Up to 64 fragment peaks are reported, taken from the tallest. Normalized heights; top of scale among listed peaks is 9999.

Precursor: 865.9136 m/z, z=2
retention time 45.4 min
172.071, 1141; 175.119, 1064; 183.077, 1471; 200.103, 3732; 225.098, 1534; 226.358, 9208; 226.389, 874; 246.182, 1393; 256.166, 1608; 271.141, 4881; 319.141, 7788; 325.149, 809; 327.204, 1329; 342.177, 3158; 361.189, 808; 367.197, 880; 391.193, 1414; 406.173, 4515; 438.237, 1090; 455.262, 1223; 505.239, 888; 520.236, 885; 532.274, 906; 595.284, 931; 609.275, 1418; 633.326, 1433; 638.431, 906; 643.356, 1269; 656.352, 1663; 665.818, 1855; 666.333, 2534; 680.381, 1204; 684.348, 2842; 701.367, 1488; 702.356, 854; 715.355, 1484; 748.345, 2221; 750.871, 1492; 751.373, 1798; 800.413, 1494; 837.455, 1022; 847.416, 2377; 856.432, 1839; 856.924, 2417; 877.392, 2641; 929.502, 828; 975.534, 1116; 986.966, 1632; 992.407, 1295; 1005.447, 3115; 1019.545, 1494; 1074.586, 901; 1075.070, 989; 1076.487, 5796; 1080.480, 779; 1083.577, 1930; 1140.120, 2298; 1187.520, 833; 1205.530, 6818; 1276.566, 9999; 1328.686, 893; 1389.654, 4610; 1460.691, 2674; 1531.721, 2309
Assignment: AQAALAEAQEDLESER
How sure: firm, 99%
Mods: none
Chemical formula: C70H115N21O30
Calculated monoisotopic mass: 1729.8119 Da
Error: +0.4 ppm
Matched intensity: 46%
Backbone bonds with an ion: 13 of 15
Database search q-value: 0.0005
Protein match: Myosin-14 (MYH14, Q7Z406)
Location: 1133-1148
Protein's organism: Homo sapiens
Neutral mass: 1729.813 Da
Peptide ends: one end was not made by the enzyme
Order taken from the database: A1-Q2, S14-E15
What each peak is: 175.119 is y_1 | 183.077 is b_2-17 | 200.103 is b_2 | 256.166 is AAL internal | 271.141 is b_3 | 325.149 is b_4-17 | 327.204 is AALA internal | 342.177 is b_4 | 391.193 is y_3 | 438.237 is b_5-17 | 455.262 is b_5 | 520.236 is y_4 | 633.326 is y_5 | 748.345 is y_6 | 877.392 is y_7 | 1005.447 is y_8 | 1076.487 is y_9 | 1187.520 is y_10-18 | 1205.530 is y_10 | 1276.566 is y_11 | 1389.654 is y_12 | 1460.691 is y_13 | 1531.721 is y_14

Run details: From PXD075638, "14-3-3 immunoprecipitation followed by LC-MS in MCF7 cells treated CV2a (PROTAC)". Taxon: Homo sapiens. Sample conditions: strain: MCF7; material: cells; extract: pan-14-3-3 immunoprecipitation. Proteolysis was carried out with trypsin. Tandem mass spectra were obtained on Orbitrap Exploris 480 by means of HCD fragmentation.